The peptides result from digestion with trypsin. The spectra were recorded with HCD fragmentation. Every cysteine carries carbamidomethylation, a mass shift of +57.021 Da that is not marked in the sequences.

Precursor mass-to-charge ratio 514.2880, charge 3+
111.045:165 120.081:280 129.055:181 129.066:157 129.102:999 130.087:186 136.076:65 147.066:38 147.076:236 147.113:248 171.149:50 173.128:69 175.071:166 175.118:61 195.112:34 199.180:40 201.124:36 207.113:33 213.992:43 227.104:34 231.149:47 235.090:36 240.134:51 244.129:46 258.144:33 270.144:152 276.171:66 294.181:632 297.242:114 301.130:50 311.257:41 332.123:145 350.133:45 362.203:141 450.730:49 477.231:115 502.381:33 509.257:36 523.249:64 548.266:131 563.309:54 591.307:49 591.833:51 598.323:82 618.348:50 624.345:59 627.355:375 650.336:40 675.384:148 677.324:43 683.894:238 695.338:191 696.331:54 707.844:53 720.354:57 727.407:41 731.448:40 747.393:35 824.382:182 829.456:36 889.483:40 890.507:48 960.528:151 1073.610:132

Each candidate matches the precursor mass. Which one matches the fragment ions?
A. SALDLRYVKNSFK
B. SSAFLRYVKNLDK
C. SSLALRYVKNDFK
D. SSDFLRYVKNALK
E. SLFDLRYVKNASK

Select C (SSLALRYVKNDFK).

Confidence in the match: 99%
Annotated peaks: 147.113: y1, 294.181: y2, 523.249: y4, 591.833: y9 2+, 627.355: y10 2+, 683.894: y11 2+, 727.407: y12 2+, 175.071: b2, 890.507: b8, 624.345: b11 2+, 129.102: y1-H2O, 130.087: y1-NH3, 276.171: y2-H2O, 618.348: y10-H2O 2+, 675.384: y11-NH3 2+, 270.144: b3-H2O, 147.076: a2, 173.128: int SL-CO, 201.124: int SL, 120.081: immonium F, 136.076: immonium Y